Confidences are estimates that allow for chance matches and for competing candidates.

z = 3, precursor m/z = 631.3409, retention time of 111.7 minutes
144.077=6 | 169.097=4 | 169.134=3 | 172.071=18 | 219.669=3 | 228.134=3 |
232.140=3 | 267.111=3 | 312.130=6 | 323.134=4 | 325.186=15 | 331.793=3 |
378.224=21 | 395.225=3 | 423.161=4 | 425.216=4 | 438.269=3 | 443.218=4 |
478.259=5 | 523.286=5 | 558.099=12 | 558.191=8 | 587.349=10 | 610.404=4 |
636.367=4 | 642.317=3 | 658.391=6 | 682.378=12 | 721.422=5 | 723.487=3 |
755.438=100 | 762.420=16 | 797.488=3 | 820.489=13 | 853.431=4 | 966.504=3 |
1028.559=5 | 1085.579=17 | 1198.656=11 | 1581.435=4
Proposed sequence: [+43.0058]-QPTPVQLGC[+57.0215]IPAILEGR (high)
Modifications: carbamylation on the N-terminus and carbamidomethylation on C9; Chemical formula: C82H138N24O25S; Error: +1.2 ppm; Explained intensity: 64%; Backbone bonds with an ion: 8 of 16; Protein's organism: Homo sapiens; Neutral mass: 1891.001 Da
Matched peaks: 232.140 [y2+], 587.349 [y5+], 658.391 [y6+], 755.438 [y7+], 378.224 [y7++], 1028.559 [y9+], 1085.579 [y10+], 1198.656 [y11+], 172.071 [b1+], 144.077 [a1+], 169.097 [int PA], 228.134 [int VQ], 325.186 [int PVQ], 395.225 [int PTPV], 438.269 [int PVQL], 523.286 [int PTPVQ], 636.367 [int PTPVQL]

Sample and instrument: The material is from Homo sapiens. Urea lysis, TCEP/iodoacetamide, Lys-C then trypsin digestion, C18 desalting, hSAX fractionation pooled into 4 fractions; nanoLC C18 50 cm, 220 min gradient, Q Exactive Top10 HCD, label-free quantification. The sample: strain: NB4; material: cells; medium: RPMI-1640; method: label-free nanoLC-MS/MS, Q Exactive, Top10 HCD. The proteins underwent trypsin digestion. Tandem mass spectra were obtained by HCD.